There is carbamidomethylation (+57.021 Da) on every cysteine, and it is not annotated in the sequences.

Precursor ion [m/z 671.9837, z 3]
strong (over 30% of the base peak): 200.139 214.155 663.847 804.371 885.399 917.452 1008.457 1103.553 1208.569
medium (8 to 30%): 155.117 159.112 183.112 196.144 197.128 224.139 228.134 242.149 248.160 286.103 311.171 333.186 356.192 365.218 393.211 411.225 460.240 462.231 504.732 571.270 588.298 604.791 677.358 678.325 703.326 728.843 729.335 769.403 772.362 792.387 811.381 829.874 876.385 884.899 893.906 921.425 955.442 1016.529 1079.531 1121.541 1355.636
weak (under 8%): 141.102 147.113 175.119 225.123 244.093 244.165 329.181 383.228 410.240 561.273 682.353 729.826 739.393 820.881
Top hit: NLQDSTFSISEDSKEASR
P(correct): 0.99
Modifications: none; Molecular formula: C82H132N24O35; Calculated mass: 2012.9287 Da; Share of listed intensity explained: 47%; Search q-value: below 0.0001
Assignments: 200.139 -> a2; 1008.457 -> y9; 1208.569 -> y11; 885.399 -> y16-NH3 2+; 829.874 -> y15 2+; 678.325 -> y12 2+; 772.362 -> y14 2+; 893.906 -> y16 2+; 604.791 -> y11 2+; 228.134 -> b2; 1121.541 -> y10; 884.899 -> y16-H2O 2+; 792.387 -> y7; 677.358 -> y6; 462.231 -> y4; 921.425 -> y8; 728.843 -> y13 2+; 333.186 -> y3; 1355.636 -> y12; 356.192 -> b3; 504.732 -> y9 2+; 561.273 -> y10 2+; 820.881 -> y15-H2O 2+; 244.093 -> internal QD; 175.119 -> y1
Apparently also in the isolation window: QLSVLTDQPDTK (2+), giving 147.113 -> y1; 242.149 -> b2; 248.160 -> y2; 329.181 -> b3; 460.240 -> y4; 588.298 -> y5; 703.326 -> y6; 804.371 -> y7; 917.452 -> y8; 1016.529 -> y9; 1103.553 -> y10

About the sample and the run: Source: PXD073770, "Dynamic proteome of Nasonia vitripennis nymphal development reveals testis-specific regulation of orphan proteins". Origin (species): Nasonia vitripennis. Digested with trypsin. The instrument was Q Exactive HF.